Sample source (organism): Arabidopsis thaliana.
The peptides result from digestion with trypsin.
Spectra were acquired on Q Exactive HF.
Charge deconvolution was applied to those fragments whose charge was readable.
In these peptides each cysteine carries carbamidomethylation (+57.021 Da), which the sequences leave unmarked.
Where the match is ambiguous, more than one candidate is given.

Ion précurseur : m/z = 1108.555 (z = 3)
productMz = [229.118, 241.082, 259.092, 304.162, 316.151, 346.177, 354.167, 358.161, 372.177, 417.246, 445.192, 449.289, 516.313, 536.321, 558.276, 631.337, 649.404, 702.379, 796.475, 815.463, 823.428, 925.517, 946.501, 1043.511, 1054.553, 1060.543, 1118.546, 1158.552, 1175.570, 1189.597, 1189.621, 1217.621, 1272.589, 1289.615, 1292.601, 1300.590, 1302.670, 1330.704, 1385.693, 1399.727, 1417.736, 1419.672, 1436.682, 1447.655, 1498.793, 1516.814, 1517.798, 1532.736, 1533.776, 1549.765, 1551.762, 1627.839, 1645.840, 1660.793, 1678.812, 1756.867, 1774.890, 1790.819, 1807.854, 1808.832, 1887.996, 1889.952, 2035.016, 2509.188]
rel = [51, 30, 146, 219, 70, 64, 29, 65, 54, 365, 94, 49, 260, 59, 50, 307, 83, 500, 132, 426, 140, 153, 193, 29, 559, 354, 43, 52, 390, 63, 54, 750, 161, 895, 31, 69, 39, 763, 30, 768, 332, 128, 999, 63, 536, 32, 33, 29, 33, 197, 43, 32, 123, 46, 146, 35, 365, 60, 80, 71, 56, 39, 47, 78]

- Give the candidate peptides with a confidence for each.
  1. VIVHSLFEEYLSVEELFNDNMLADVIER (99%)

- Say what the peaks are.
  304.162 [y2], 417.246 [y3], 516.313 [y4], 631.337 [y5], 702.379 [y6], 815.463 [y7], 946.501 [y8], 1060.543 [y9], 1175.570 [y10], 1289.615 [y11], 1436.682 [y12], 1549.765 [y13], 1678.812 [y14], 1807.854 [y15], 449.289 [b4], 536.321 [b5], 649.404 [b6], 796.475 [b7], 925.517 [b8], 1054.553 [b9], 1217.621 [b10], 1330.704 [b11], 1417.736 [b12], 1516.814 [b13], 1645.840 [b14], 823.428 [b14++], 1774.890 [b15], 2509.188 [b21], 1043.511 [y9-NH3], 1158.552 [y10-NH3], 1272.589 [y11-NH3], 1419.672 [y12-NH3], 1532.736 [y13-NH3], 1660.793 [y14-H2O], 1790.819 [y15-NH3], 1399.727 [b12-H2O], 1498.793 [b13-H2O], 1627.839 [b14-H2O], 1756.867 [b15-H2O], 1189.621 [a10], 229.118 [int. VE], 241.082 [int. EE-H2O], 259.092 [int. EE], 316.151 [int. SVE], 354.167 [int. EEL-H2O], 358.161 [int. VEE], 372.177 [int. EEL], 445.192 [int. SVEE]